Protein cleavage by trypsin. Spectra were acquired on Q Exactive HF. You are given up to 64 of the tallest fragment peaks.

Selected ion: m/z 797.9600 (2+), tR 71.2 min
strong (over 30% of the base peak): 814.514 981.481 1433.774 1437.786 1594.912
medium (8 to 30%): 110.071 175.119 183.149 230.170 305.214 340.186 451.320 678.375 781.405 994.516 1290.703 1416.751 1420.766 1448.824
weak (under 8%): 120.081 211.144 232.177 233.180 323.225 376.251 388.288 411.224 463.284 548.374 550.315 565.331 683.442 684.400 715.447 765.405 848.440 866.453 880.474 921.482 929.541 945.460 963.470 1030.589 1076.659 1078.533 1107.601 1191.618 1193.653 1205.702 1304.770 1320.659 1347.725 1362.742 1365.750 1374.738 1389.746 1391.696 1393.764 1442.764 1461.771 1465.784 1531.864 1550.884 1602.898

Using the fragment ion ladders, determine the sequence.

Taking the precursor at m/z 797.9600 with its charge of 2+, we get a neutral mass of 1593.905 Da.

y ions read from the C-terminal end; the starting point is water plus a proton (19.018):
y1 175.119: +156.101 = R
y 715.447: +540.328 = a gap that this step does not resolve
y 814.514: +99.067 = V
y 929.541: +115.027 = D
y 1030.589: +101.048 = T
y 1193.653: +163.064 = Y
Delta mass, final y ion to intact peptide (MH+): 401.26 = P with the terminal +304.21

Reading from the N-terminal end, the b series starts at a proton (1.007):
b2 565.331: +564.324 = a gap, perhaps L/I + M(+15.99), or P + Y, after taking off the terminal +304.21
b4 781.405: +216.074 = a gap, perhaps D + T, or E + S
b5 880.474: +99.069 = V
b6 994.516: +114.042 = N
b7 1107.601: +113.085 = L/I

Joining the ladders at b 1107.601 and y 175.119: 313.20 = a gap that this step does not resolve

The steps fix [TMTpro]-PYTDVNL[313.20 Da]R, where a mass stands for residues that they leave open. L = Leu or Ile.

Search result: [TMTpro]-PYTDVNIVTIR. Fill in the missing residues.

313.20: VTI, 313.200 by calculation
Total: 1593.905 Da calculated, 1593.905 Da from the precursor.

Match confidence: confident, 99%
Ion assignments: 175.119 y(1) | 715.447 y(6) | 814.514 y(7) | 929.541 y(8) | 1030.589 y(9) | 1193.653 y(10) | 565.331 b(2) | 781.405 b(4) | 880.474 b(5) | 994.516 b(6) | 1107.601 b(7) | 1594.912 parent | 305.214 intact tag